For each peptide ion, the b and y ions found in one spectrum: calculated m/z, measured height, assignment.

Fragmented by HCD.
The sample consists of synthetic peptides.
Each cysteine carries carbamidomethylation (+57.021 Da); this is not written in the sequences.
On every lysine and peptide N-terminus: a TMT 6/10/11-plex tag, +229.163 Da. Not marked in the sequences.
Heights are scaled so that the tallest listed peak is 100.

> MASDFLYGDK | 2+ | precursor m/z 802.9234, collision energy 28
(361.21,28%) = b1
(376.28,100%) = y1
(432.25,19%) = b2
(491.30,9%) = y2
(519.28,6%) = b3
(548.32,34%) = y3
(634.31,75%) = b4
(711.39,31%) = y4
(781.38,22%) = b5
(824.47,12%) = y5
(894.46,28%) = b6
(971.54,44%) = y6
(1057.52,12%) = b7
(1086.57,6%) = y7
(1173.60,12%) = y8
(1229.57,47%) = b9
(1244.64,22%) = y9

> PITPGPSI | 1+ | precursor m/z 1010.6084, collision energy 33
(316.19,4%) = y3
(373.21,5%) = y4
(440.31,50%) = b2
(470.26,26%) = y5
(541.35,100%) = b3
(571.31,10%) = y6
(695.43,6%) = b5

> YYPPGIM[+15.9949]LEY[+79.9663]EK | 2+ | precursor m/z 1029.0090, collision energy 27
(376.28,11%) = y1
(393.23,27%) = b1
(505.32,3%) = y2
(556.30,100%) = b2
(653.35,6%) = b3
(702.84,2%) = y9(2+)
(748.35,5%) = y3
(751.36,43%) = y10(2+)
(807.42,2%) = b5
(832.90,11%) = y11(2+)
(877.39,2%) = y4
(920.51,6%) = b6
(990.47,4%) = y5
(1067.54,2%) = b7
(1137.51,4%) = y6
(1250.59,1%) = y7
(1307.62,6%) = y8
(1309.67,2%) = b9
(1404.67,6%) = y9
(1501.72,29%) = y10
(1664.78,5%) = y11
(1681.74,2%) = b11